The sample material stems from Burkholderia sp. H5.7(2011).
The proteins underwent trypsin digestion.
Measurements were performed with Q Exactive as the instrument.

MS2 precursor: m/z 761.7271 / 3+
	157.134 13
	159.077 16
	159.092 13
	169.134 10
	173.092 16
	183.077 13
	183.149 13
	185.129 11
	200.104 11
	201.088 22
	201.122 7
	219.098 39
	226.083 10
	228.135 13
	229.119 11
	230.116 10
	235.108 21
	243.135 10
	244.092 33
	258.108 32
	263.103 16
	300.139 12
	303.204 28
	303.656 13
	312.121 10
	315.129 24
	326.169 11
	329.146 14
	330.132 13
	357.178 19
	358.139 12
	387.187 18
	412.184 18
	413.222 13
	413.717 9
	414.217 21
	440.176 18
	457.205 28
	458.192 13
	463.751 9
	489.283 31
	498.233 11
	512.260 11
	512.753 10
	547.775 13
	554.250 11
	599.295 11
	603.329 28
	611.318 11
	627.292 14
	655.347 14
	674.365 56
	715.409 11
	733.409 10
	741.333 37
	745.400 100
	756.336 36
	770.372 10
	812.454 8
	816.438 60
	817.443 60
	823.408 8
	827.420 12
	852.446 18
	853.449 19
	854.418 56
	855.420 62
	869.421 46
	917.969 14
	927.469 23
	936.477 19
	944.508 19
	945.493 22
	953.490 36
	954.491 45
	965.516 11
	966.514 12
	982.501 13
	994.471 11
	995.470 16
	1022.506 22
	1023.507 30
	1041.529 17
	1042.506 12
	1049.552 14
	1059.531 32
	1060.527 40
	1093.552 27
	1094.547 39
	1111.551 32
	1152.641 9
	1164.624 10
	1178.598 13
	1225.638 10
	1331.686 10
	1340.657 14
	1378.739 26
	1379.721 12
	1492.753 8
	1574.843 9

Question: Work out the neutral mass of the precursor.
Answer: 2282.159 Da [(m/z − 1.00728) × 3].

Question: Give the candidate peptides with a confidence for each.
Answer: DFINHNIVSALDQAAANWGVK
Probability: 99%

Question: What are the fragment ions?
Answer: 303.204 (y_3) | 489.283 (y_4) | 603.329 (y_5) | 674.365 (y_6) | 745.400 (y_7) | 816.438 (y_8) | 1059.531 (y_10) | 954.491 (y_18++) | 263.103 (b_2) | 627.292 (b_5) | 741.333 (b_6) | 854.418 (b_7) | 953.490 (b_8) | 1111.551 (b_10) | 927.469 (y_9-NH3) | 1042.506 (y_10-NH3) | 1225.638 (y_12-H2O) | 945.493 (y_18-H2O++) | 1022.506 (b_9-H2O) | 1093.552 (b_10-H2O) | 1060.527 (b_20-NH3++) | 235.108 (a_2) | 599.295 (a_5) | 157.134 (int. AL-CO) | 159.077 (int. SA) | 185.129 (int. AL) | 200.104 (int. QA) | 201.122 (int. LD-CO) | 228.135 (int. IN) | 229.119 (int. LD) | 244.092 (int. DQ) | 315.129 (int. DQA) | 357.178 (int. LDQ) | 387.187 (int. SALD) | 512.260 (int. FINH) | 159.092 (imm(W)) | 817.443 (y_8 iso1)

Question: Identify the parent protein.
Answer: Stomatin 2 (WT26_13720, A0A1B4PSY3, Burkholderia cepacia), residues 135 to 155; number of other genes with the same peptide: 12.

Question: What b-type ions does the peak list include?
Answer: b2, b5, b6, b7, b8 and b10.

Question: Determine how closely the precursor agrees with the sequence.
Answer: Error +6.6 ppm vs. calculated m/z 761.7221.